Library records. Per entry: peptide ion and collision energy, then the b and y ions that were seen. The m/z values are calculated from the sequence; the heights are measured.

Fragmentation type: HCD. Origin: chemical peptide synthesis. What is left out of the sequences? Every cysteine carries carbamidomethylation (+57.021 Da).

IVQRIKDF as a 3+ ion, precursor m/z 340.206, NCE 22
166.086=30 (y1); 213.160=30 (b2); 281.113=40 (y2); 339.700=10 (y5 2+); 403.730=380 (y6 2+);
409.208=10 (y3); 453.264=1000 (y7 2+); 497.319=10 (b4); 678.393=20 (y5); 806.452=20 (y6)

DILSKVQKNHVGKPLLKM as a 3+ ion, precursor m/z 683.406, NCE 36
150.058=90 (y1); 229.118=1000 (b2); 278.153=590 (y2); 342.202=220 (b3); 391.237=100 (y3);
429.234=90 (b4); 504.321=30 (y4); 511.813=50 (y9 2+); 557.329=40 (b5); 568.834=70 (y10 2+);
582.330=70 (b10 2+); 601.374=270 (y5); 631.864=60 (b11 2+); 632.882=30 (y11 2+); 656.398=120 (b6);
660.375=20 (b12 2+); 696.911=20 (y12 2+); 724.423=40 (b13 2+); 729.469=20 (y6); 746.445=110 (y13 2+);
784.456=30 (b7); 786.491=160 (y7); 810.493=60 (y14 2+); 829.491=50 (b15 2+); 854.009=150 (y15 2+);
885.559=80 (y8); 886.033=30 (b16 2+); 910.551=110 (y16 2+); 912.551=20 (b8); 1022.618=40 (y9);
1026.594=20 (b9); 1136.661=30 (y10); 1264.756=10 (y11)

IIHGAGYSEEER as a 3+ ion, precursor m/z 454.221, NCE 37
175.119=920 (y1); 227.175=40 (b2); 304.162=900 (y2); 364.234=400 (b3); 421.256=120 (b4);
433.204=1000 (y3); 492.293=150 (b5); 549.314=410 (b6); 562.247=690 (y4); 649.279=880 (y5);
712.378=150 (b7); 997.422=70 (y9)

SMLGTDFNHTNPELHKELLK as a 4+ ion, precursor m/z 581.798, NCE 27
147.113=47 (y1); 219.080=282 (b2); 332.164=47 (b3); 384.242=35 (y6 2+); 440.784=47 (y7 2+);
502.324=12 (y4); 553.832=47 (y9 2+); 573.977=35 (y14 3+); 612.320=47 (y15 3+); 630.419=12 (y5);
646.002=106 (y16 3+); 661.377=24 (y11 2+); 665.009=729 (y17 3+); 702.704=1000 (y18 3+); 729.907=35 (y12 2+);
746.384=12 (y19 3+); 767.477=35 (y6); 786.928=35 (y13 2+); 860.462=35 (y14 2+); 880.561=24 (y7);
917.976=35 (y15 2+); 968.500=24 (y16 2+); 997.010=59 (y17 2+); 1106.657=12 (y9)